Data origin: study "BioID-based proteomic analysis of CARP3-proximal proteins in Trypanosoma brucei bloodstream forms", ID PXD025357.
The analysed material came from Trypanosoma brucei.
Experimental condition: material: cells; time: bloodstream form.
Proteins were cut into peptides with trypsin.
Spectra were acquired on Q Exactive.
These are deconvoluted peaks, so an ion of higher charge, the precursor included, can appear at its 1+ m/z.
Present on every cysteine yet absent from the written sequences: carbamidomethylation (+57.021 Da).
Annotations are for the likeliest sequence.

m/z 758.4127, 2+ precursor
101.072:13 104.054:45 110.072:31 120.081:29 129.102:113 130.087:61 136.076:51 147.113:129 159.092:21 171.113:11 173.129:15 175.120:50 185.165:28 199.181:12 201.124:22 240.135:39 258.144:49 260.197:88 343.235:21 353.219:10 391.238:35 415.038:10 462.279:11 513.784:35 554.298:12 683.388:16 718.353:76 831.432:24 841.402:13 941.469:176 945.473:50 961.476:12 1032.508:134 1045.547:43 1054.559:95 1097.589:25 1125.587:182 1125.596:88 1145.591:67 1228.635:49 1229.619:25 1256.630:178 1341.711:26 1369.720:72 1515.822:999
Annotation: y1 +R (175.120) | y6 (718.353) | y7 +I (831.432) | y8 +N (945.473) | y9 +S (1032.508) | y10 +L (1145.591) | b2 +IG (171.113) | b3 +S (258.144) | b13 (1341.711) | b3-H2O (240.135) | b4-H2O (353.219) | p (1515.822) | immonium Q (101.072)
Possible sequences:
1. IGSLLSNINAQTER, confident, 99%
Modified residues: none
Formula: C63H110N20O23
Intensity explained: 47%
Bond coverage: 8 of 13
Protein match: Uncharacterized protein (Tb06.5F5.740, Q583N2)
Residues: 245-258
Organism: Trypanosoma brucei
Measured neutral mass: 1514.811 Da
Probably co-isolated: LRQGVEEELAMLK (2+, m/z 758.41): y1 (147.113) | y2 (260.197) | y3 (391.238) | b6 (683.388) | b8 (941.469) | b9 (1054.559) | b10 (1125.587) | b11 (1256.630) | b12 (1369.720)